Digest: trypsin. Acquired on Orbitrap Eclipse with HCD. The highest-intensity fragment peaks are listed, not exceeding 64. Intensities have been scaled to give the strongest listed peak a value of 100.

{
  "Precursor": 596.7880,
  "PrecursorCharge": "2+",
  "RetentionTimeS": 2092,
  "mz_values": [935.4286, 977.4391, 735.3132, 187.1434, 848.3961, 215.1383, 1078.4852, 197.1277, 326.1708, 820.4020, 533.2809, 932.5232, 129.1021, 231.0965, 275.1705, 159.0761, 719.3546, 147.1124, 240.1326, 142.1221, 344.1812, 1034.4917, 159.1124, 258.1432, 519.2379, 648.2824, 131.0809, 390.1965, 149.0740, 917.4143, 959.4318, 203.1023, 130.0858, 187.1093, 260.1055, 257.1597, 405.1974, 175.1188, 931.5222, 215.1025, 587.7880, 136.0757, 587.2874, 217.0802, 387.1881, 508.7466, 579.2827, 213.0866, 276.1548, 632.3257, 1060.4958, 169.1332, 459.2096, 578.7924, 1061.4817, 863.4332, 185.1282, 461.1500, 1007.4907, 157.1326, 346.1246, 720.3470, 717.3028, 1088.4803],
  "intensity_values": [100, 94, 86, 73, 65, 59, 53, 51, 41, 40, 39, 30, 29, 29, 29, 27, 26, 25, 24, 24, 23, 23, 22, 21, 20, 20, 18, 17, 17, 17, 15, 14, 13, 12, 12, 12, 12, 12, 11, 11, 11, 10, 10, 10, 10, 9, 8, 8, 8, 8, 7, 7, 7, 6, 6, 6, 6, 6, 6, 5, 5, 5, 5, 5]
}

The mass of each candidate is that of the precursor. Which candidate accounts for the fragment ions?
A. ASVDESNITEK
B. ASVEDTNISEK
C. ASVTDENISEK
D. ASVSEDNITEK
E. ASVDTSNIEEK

E
The b and y ions that match come to 8 for A, 9 for B, 9 for C, 9 for D and 11 for E.

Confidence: 98%
Fragment assignments: y8 at 935.43; y7 at 820.40; y1-H2O at 129.10; b2 at 159.08; y6 at 719.35; y1 at 147.11; b3-H2O at 240.13; y9 at 1034.49; b3 at 258.14; a2 at 131.08; b9 at 917.41; y1-NH3 at 130.09; y3 at 405.20; y3-H2O at 387.19; y9-H2O^2 at 508.75; y2 at 276.15; y5 at 632.33; y8-H2O^2 at 459.21
Probable co-eluting peptide: ITELSEEDQK/2 at m/z 596.29, with b2 at 215.14; y2 at 275.17; b3 at 344.18; y3 at 390.20; y4 at 519.24; y5 at 648.28; y6 at 735.31; y7 at 848.40; y8 at 977.44; y9 at 1078.49